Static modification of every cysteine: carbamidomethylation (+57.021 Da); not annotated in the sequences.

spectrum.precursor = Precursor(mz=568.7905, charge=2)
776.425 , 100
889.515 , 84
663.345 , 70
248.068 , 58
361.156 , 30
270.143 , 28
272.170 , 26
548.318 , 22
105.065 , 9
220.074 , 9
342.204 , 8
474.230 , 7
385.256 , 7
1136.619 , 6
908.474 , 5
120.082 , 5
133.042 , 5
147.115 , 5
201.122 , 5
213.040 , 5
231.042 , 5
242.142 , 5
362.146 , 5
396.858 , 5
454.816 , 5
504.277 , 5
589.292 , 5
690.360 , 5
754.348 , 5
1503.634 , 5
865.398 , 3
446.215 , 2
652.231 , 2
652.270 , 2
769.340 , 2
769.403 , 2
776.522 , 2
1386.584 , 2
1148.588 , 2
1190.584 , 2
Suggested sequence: SCIIDYIPR
ID confidence: 99%
Intensity explained: 75% | Bond coverage: 6 of 8 | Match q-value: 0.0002 | Observed mass: 1135.566 Da | Residues the ladder does not order: S1-C2, P8-R9
Peak annotations: {"776.425": "y6+", "889.515": "y7+", "663.345": "y5+", "248.068": "b2+", "361.156": "b3+", "272.170": "y2+", "548.318": "y4+", "220.074": "a2+", "474.230": "b4+", "385.256": "y3+", "133.042": "imm. C(cam)", "865.398": "b7+"}

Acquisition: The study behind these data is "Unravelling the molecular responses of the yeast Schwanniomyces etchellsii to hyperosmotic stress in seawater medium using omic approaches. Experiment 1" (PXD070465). Recorded for this sample: organism: Schwanniomyces etchellsii; strain: CECT 11406; material: yeast cells. The proteins were cleaved with trypsin. Acquisition instrument: TripleTOF 6600+.